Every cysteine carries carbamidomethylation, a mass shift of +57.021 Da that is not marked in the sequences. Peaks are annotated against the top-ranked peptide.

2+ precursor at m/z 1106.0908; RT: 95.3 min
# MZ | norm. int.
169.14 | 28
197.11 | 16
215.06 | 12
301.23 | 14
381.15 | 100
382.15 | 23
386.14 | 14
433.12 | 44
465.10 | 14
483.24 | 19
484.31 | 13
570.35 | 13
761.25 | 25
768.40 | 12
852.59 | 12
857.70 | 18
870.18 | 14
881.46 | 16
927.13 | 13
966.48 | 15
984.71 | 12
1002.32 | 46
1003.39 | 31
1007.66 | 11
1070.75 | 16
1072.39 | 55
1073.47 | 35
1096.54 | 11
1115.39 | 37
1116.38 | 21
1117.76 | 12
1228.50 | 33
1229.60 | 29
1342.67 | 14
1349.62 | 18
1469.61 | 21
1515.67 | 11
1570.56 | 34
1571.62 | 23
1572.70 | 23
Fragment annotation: 433.12 is y4, 1002.32 is y9, 1115.39 is y10 +I, 1228.50 is y11 +L, 1469.61 is y13 +QL, 984.71 is y18^2, 870.18 is b8, 1096.54 is b10 +LL, 966.48 is b9-17, 386.14 is a4, 1003.39 is y9 iso1, 1116.38 is y10 iso1, 1229.60 is y11 iso1
Ranked matches:
  ENGISLQQLLIDQNLVSGNR, probability 0.90
PTMs: none | Explained intensity: 35% | Bonds covered: 7 of 19 | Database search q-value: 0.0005 | Organism: Filifactor alocis | Order not fixed by the main ion series: E1-N2, G3-Q7, D12-V16, S17-R20

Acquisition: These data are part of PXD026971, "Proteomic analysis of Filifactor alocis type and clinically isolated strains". The origin of the sample is Filifactor alocis. Sample details: material: cells; medium: fastidious anaerobe agar; time: 3 days; extract: tryptic digest (PreOmics iST). The protease here was trypsin. Peptides were fragmented with HCD and the spectra were recorded on Orbitrap Fusion. Fragment tolerance: 0.5 m/z.